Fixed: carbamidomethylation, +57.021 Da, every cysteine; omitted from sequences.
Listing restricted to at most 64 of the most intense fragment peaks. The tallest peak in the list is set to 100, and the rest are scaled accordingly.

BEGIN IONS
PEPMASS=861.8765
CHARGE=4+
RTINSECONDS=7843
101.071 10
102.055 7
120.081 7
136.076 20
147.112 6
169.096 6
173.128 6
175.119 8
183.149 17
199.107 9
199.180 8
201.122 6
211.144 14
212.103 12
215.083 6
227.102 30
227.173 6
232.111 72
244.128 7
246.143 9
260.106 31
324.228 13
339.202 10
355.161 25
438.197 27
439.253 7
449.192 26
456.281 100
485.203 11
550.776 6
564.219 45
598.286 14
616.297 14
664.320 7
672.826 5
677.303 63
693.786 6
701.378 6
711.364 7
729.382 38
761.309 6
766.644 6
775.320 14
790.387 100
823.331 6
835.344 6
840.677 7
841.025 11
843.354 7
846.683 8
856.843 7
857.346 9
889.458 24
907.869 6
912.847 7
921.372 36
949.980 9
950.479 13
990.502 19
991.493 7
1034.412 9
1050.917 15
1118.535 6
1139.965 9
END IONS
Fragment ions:
| m/z | ion |
|---|---|
| 790.387 | y6+ |
| 232.111 | a2+ |
| 677.303 | y5+ |
| 564.219 | y4+ |
| 260.106 | b2+ |
| 227.102 | EP internal |
| 449.192 | y3+ |
| 355.161 | PEQ internal |
| 889.458 | y7+ |
| 136.076 | immonium Y |
| 990.502 | y8+ |
| 183.149 | PI-CO internal |
| 1050.917 | b17++ |
| 211.144 | PI internal |
| 339.202 | PIQ internal |
| 101.071 | immonium Q |
| 199.107 | EP-CO internal |
| 175.119 | y1+ |
| 199.180 | LI-CO internal |
| 664.320 | y11-NH3++ |
| 102.055 | immonium E |
| 201.122 | TV internal |
| 173.128 | TV-CO internal |
| 823.331 | b14++ |
| 550.776 | y9-H2O++ |
| 227.173 | LI internal |
| 672.826 | y11++ |
Rank 1: CVPIQQCGCYHNGAYYEPEQTVLIDNCR - probable, 90%
Modifications: only the fixed ones
Monoisotopic mass: 3443.4792 Da
Precursor error: -0.7 ppm
Explained intensity: 55%
From protein: IgGFc-binding protein (FCGBP, Q9Y6R7)
Residues: 2780-2807
Order not fixed by the main ion series: C1-V2, P3-A14, Y15-E17, P18-Q20, N26-C27

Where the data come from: Taxonomy: Homo sapiens. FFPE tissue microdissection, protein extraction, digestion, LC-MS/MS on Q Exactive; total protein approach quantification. Experimental condition: material: colorectal tissue, microdissected cells (FFPE); clinical group: adenoma. The fragments were produced by HCD.